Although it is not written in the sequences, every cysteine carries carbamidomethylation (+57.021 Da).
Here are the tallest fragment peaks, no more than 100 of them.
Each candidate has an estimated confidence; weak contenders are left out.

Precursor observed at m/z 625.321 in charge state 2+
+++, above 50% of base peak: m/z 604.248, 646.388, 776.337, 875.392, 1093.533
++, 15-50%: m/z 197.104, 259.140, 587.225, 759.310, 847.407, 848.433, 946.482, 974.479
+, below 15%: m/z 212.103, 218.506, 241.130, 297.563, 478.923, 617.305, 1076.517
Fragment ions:
197.104: b2-NH3
259.140: y2-NH3
587.225: b6-NH3
604.248: b6
646.388: y6
759.310: b8-NH3
776.337: b8
847.407: a9
848.433: y8
875.392: b9
946.482: a10
974.479: b10
1076.517: y11-NH3
1093.533: y11
Call: RGGMSDTAVVTR (high)
Modifications: none | Molecular formula: C49H88N18O18S | Matched intensity: 91% | Bond coverage: 6 of 11 | From protein: Dynein heavy chain, cytoplasmic (LMXM_25_0980, E9AXH6) | Position in protein: 256-267 | Species: Leishmania mexicana | Observed mass: 1248.627 Da

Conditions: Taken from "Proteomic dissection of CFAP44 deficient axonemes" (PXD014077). The sample analysed here came from Leishmania mexicana MHOM/GT/2001/U1103. Sample conditions: strain: MHOM/GT/2001/U1103 Cas9 T7; material: flagellar skeletons (axonemes) of promastigotes; genotype: parental (Cas9 T7); extract: detergent- and salt-insoluble flagellar skeleton fraction. Cleaved with trypsin. The instrument in this experiment was Q Exactive; ions were fragmented by HCD.